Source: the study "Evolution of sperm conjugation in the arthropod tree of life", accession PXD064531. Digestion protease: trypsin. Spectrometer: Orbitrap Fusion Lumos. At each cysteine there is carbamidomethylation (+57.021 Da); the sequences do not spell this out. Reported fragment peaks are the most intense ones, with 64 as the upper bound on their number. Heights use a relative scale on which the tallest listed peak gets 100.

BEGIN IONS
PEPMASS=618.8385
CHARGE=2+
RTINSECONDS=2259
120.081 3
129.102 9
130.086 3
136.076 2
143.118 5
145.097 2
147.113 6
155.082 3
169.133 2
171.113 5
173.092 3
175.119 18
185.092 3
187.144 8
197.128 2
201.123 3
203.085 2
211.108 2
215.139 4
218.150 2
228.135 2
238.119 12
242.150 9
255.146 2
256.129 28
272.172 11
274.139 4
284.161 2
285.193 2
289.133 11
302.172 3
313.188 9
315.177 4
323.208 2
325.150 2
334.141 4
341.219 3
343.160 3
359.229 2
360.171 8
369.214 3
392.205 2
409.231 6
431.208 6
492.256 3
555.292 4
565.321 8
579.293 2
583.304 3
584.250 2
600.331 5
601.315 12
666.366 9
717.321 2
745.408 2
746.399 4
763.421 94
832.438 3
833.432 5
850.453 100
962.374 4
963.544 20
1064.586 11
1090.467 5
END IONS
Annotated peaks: y1 = 175.119 | y2 = 272.172 | y3 = 409.231 | y5 = 565.321 | y6 = 666.366 | y7 = 763.421 | y8 = 850.453 | y9 = 963.544 | y10 = 1064.586 | b2 = 173.092 | b3 = 274.139 | y2-NH3 = 255.146 | y3-NH3 = 392.205 | y7-H2O = 745.408 | y7-NH3 = 746.399 | y8-H2O = 832.438 | y8-NH3 = 833.432 | b2-H2O = 155.082 | b3-H2O = 256.129 | b4-H2O = 369.214 | a2 = 145.097 | internal-SP = 185.092 | internal-TI-CO = 187.144 | internal-TI-H2O = 197.128 | internal-IS = 201.123 | internal-TI = 215.139 | internal-TIS-H2O = 284.161 | internal-TIS = 302.172 | internal-SPTG = 343.160 | internal-PTGVH = 492.256
Potential peptides:
- ATTISPTGVHPR 99%
Precursor mass error: +0.2 ppm | Intensity explained: 70% | Backbone bonds with an ion: 9 of 11 | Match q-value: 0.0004